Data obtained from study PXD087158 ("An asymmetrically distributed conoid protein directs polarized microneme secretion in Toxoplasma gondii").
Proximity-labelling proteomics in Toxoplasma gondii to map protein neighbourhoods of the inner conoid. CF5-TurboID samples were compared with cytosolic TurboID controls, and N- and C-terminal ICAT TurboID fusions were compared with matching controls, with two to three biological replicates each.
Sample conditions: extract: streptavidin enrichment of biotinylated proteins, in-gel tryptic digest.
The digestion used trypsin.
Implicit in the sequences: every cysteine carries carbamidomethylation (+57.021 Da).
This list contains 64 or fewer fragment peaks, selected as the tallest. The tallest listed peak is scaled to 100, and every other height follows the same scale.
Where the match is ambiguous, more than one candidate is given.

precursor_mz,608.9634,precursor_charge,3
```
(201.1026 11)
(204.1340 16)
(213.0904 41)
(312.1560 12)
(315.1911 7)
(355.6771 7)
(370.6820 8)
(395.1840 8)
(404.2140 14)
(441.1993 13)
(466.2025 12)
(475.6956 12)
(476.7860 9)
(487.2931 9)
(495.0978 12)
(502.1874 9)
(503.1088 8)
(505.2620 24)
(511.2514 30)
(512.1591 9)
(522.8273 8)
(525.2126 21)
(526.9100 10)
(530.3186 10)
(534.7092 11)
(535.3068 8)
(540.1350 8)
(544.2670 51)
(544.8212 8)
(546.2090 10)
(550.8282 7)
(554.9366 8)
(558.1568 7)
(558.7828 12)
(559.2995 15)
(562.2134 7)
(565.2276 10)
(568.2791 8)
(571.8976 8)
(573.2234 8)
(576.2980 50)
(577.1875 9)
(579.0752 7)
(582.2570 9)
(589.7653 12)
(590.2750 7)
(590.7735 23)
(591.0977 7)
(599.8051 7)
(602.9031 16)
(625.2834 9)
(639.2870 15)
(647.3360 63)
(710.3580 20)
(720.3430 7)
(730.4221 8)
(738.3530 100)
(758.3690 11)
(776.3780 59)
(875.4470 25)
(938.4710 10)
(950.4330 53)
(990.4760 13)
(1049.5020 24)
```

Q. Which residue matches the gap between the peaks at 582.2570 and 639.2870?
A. Between the peaks lies a gap of 57.0300, matching glycine (G), for which the residue mass is 57.0215.

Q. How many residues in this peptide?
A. 19 amino acid residues.

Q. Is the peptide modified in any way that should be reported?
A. Modifications to report: none.

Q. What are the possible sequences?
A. GSQTHAGVPDVEAATAEGK
How sure: secure, 99%

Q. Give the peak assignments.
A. 738.35: b_8; 647.34: y_7; 776.38: y_8; 950.43: b_10; 544.27: y_11++; 576.30: y_6; 875.45: y_9; 505.26: y_5; 1049.50: b_11; 710.36: a_8; 204.13: y_2; 639.29: b_7; 404.21: y_4; 441.20: PDVE internal; 990.48: y_10; 312.16: VPD internal; 758.37: y_8-H2O; 582.26: b_6; 720.34: b_8-H2O